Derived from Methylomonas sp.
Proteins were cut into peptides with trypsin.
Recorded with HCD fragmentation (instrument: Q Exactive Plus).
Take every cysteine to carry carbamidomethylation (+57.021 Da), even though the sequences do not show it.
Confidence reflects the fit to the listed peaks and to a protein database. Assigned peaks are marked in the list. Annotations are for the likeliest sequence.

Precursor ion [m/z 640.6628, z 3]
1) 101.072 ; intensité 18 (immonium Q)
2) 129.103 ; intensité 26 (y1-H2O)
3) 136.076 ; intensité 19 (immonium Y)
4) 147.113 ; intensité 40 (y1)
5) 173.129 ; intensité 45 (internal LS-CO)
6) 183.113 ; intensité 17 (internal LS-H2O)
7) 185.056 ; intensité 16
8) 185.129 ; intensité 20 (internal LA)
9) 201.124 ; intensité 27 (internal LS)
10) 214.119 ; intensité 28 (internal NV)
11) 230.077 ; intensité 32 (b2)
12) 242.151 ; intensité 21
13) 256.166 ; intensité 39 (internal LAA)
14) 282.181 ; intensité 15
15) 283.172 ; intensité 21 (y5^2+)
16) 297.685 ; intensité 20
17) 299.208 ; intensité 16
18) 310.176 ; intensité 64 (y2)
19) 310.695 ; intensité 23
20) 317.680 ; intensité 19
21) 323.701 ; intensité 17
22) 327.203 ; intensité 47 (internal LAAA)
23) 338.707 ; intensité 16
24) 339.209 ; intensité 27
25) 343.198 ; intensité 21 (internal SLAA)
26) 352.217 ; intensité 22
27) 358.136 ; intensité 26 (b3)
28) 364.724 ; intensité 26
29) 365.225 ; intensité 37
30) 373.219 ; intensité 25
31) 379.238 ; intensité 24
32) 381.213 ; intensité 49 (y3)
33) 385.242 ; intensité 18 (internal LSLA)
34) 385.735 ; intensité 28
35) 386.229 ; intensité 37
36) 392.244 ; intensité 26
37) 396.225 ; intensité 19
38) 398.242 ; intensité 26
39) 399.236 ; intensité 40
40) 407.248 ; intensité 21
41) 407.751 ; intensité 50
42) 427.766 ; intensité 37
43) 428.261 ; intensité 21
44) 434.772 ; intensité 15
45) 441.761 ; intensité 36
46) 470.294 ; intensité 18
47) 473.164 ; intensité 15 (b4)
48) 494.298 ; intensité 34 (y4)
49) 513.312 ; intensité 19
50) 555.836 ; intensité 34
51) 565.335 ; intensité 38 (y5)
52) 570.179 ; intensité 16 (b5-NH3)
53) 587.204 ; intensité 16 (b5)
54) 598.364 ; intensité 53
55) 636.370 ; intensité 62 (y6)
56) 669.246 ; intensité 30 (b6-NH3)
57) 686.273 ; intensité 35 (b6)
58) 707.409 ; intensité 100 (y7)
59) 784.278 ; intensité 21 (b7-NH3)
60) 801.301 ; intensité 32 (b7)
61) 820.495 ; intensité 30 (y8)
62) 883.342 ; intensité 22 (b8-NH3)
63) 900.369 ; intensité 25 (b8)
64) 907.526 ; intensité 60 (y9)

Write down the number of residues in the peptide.
The peptide has 18 residues.

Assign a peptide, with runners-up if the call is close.
DNQDNVDVLSLAAALAYK [0.99]